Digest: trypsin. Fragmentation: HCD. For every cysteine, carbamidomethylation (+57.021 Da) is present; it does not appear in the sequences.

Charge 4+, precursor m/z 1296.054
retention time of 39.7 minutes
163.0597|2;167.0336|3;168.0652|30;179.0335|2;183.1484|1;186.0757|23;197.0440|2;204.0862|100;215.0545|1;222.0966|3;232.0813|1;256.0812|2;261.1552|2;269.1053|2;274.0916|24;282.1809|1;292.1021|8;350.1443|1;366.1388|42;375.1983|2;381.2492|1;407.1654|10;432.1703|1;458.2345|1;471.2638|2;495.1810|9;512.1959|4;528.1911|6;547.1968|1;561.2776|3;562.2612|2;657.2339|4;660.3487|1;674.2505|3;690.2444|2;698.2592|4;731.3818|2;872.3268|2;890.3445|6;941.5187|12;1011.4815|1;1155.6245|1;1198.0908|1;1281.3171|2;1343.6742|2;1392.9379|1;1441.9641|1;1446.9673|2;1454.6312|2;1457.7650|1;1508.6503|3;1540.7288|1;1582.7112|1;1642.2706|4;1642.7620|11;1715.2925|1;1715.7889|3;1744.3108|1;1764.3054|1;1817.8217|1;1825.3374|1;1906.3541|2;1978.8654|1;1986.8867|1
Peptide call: MHYDQSQPPYYN(HexNAc5Hex4Fuc1NeuAc1)VTAMNVPIAVWNGGK, probability 0.90
Backbone bonds with an ion: 11 of 26
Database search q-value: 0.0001
Order not shown by the fragments: M1-H2, Q5-Q7, P8-V13, T14-V18, P19-I20, G25-K27
Labelled peaks: 168.0652 is oxonium HexNAc-2H2O, 186.0757 is oxonium HexNAc-H2O, 204.0862 is oxonium HexNAc, 261.1552 is y3, 269.1053 is b2, 274.0916 is oxonium NeuAc-H2O, 282.1809 is internal PIA, 292.1021 is oxonium NeuAc, 366.1388 is oxonium HexHexNAc, 375.1983 is y4, 381.2492 is internal VPIA, 432.1703 is b3, 471.2638 is y9^2+, 512.1959 is oxonium HexHexNAcFuc, 528.1911 is oxonium Hex2HexNAc, 547.1968 is b4, 561.2776 is y5, 657.2339 is oxonium HexHexNAcNeuAc, 660.3487 is y6, 731.3818 is y7, 872.3268 is b7-18, 890.3445 is b7, 941.5187 is y9, 1457.7650 is y14, 1540.7288 is Y0^2+, 1642.2706 is Y1^2+, 1642.7620 is Y1^2+ isotope, 1715.2925 is Y1+Fuc^2+, 1715.7889 is Y1+Fuc^2+ isotope, 1986.8867 is Y5^2+